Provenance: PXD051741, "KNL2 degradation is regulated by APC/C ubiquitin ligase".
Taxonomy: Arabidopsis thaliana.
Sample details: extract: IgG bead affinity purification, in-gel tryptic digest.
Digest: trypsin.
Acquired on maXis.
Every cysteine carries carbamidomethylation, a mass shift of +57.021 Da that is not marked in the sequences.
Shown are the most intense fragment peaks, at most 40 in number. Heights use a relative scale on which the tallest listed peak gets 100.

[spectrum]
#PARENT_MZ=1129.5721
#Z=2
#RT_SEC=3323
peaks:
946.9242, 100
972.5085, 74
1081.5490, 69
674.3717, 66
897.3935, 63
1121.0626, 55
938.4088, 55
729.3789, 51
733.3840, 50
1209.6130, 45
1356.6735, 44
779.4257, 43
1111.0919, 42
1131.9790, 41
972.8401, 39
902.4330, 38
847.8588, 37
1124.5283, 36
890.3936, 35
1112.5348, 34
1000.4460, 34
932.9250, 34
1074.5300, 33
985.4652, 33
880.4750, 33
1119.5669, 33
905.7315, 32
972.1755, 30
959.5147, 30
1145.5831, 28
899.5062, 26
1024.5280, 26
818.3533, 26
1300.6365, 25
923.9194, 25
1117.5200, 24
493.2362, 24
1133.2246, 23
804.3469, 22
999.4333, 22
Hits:
1. QAAMQAVNSLVADGGTNIAEGLK, probability 60%
Neutral mass: 2257.130 Da
What each peak is: 959.5147 y10, 1074.5300 y11, 1121.0626 parent-NH3(2+), 1145.5831 y12, 1356.6735 b14